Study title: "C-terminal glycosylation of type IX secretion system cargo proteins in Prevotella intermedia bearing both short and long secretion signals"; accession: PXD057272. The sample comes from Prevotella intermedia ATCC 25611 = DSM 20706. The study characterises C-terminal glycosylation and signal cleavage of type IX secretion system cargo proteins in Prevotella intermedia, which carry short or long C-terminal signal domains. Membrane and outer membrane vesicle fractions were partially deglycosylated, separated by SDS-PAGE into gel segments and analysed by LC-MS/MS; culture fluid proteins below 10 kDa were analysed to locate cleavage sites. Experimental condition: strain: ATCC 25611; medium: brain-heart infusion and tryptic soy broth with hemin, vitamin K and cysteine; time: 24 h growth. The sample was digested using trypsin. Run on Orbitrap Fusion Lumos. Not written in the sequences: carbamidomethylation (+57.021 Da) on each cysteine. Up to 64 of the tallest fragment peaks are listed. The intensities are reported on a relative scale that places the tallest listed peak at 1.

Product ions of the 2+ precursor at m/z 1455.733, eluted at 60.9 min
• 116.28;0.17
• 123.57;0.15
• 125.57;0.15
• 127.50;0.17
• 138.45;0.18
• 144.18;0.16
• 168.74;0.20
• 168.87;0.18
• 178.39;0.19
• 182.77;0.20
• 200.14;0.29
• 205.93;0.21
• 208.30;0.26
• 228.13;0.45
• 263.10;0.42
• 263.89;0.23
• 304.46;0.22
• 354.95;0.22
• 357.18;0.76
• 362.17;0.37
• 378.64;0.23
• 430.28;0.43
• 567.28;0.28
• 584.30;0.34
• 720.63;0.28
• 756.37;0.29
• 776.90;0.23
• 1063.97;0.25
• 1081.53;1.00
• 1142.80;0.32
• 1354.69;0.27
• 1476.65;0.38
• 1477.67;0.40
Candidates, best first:
1. NIELNIPFVTAAM[Oxidation]DTVTESSM[Oxidation]AIAIAR - 0.60
Annotated peaks: 357.18 (b3), 228.13 (b2), 430.28 (y4), 584.30 (b5), 200.14 (a2), 567.28 (b5-NH3)